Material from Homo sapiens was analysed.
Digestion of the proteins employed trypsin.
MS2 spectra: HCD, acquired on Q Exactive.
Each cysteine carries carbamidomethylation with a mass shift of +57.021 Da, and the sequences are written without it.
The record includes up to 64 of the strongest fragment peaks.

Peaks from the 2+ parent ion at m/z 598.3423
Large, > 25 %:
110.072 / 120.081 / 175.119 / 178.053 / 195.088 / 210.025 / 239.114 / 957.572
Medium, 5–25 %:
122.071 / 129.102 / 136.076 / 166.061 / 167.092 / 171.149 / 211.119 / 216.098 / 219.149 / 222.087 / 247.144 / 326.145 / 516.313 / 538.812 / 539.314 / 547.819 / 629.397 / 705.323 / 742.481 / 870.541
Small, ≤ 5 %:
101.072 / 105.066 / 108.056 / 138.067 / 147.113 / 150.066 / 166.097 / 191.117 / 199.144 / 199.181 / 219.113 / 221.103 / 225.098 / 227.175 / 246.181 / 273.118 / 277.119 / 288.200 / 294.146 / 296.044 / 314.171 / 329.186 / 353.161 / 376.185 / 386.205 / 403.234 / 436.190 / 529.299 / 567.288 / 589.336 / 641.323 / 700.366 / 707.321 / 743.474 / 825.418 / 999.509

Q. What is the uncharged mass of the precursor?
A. With 1.00728 as the proton mass, (m/z − 1.00728) × 2 = 1194.670 Da.

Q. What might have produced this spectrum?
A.
* THSQLLIIDR - 0.99

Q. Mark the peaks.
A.
- 175.119: y1 +R
- 403.234: y3 +ID
- 516.313: y4 +I
- 629.397: y5 +L
- 742.481: y6 +L
- 870.541: y7 +Q
- 957.572: y8 +S
- 547.819: y9^2 +H
- 239.114: b2 +TH
- 326.145: b3 +S
- 567.288: b5 +QL
- 273.118: y2-17
- 386.205: y3-17
- 538.812: y9-18^2
- 221.103: b2-18
- 436.190: b4-18
- 211.119: a2
- 589.336: precursor-18^2
- 199.181: int LL-28
- 216.098: int SQ
- 225.098: int HS
- 227.175: int LL
- 101.072: Imm-Q
- 110.072: Imm-H
- 539.314: y9-18^2 M+1